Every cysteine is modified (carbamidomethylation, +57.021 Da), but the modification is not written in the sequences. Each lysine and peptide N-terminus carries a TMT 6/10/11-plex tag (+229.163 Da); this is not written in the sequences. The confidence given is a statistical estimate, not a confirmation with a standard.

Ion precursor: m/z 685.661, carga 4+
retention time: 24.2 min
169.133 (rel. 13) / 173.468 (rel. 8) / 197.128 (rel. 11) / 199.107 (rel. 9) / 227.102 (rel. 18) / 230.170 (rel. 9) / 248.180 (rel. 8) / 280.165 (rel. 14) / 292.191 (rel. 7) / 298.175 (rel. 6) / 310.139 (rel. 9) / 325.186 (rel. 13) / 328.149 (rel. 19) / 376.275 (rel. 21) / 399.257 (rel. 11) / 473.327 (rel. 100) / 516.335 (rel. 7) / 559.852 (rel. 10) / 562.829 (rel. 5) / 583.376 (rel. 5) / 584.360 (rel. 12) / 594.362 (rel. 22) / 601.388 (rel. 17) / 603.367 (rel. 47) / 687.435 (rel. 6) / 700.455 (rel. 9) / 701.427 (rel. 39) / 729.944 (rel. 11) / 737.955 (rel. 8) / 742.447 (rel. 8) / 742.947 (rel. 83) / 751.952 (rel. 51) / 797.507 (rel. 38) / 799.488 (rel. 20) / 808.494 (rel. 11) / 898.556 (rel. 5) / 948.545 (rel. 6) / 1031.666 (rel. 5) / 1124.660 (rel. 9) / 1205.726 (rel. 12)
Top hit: KFTPVSSPVTLPETPVQPK (secure, 99%)
Modifications: only the fixed ones
Cleavages seen: 12 of 18
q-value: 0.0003
Protein match: Macro domain-containing protein (CTHT_0030920, G0S469)
Residues: 24-42
Species: Chaetomium thermophilum
Measured neutral mass: 2738.615 Da
Annotated peaks:
- y2, 473.327
- b10-H2O^2, 742.947
- b10^2, 751.952
- b7^2, 603.367
- b9^2, 701.427
- y5, 797.507
- b7-H2O^2, 594.362
- y1, 376.275
- b11-H2O^2, 799.488
- PET internal, 328.149
- PE internal, 227.102
- y3, 601.388
- TPV-H2O internal, 280.165
- PVQ internal, 325.186
- PV-CO internal, 169.133
- y3-NH3, 584.360
- b7, 1205.726
- b11^2, 808.494
- PV internal, 197.128
- y5^2, 399.257
- b6^2, 559.852
- whole tag, 230.170
- PET-H2O internal, 310.139
- y8, 1124.660
- y4, 700.455
- TP internal, 199.107
- b5^2, 516.335
- TPV internal, 298.175
- y6, 898.556
- b5, 1031.666
- y8^2, 562.829
- y3-H2O, 583.376

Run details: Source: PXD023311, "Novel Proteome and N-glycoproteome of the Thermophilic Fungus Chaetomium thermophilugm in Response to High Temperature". organism=Thermochaetoides thermophila. The sample: strain: CGMCC 3.17990; material: mycelium; medium: CCM medium; time: 3 days growth; temperature: 30, 50 and 55 °C mixed in one TMT set; fraction: 4. Peptides were generated by digestion with trypsin. The fragmentation method was HCD, and the measurements were made on Q Exactive Plus.